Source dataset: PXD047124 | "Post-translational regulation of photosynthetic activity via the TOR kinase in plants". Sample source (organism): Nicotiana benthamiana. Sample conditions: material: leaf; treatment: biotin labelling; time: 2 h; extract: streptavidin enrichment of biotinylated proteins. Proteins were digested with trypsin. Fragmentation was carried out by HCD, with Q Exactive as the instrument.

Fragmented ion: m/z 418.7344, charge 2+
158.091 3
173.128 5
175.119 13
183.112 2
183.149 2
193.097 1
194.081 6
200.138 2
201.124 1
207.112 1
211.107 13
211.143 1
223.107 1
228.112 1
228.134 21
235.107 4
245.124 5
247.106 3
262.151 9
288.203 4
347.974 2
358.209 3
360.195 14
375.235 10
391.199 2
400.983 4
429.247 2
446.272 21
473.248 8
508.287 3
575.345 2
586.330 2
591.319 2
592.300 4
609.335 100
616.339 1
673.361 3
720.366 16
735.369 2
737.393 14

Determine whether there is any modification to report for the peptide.
The answer is no.

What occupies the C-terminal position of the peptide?
R, arginine.

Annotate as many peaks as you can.
175.119 y1
262.151 y2
375.235 y3
446.272 y4
609.335 y5
737.393 y6
228.134 b2
391.199 b3
158.091 y1-NH3
245.124 y2-NH3
358.209 y3-NH3
429.247 y4-NH3
591.319 y5-H2O
720.366 y6-NH3
360.195 y6-H2O++
211.107 b2-NH3
200.138 a2
173.128 internal LS-CO
183.112 internal LS-H2O
201.124 internal LS
207.112 internal YA-CO
235.107 internal YA

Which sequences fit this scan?
VQYALSR (99%)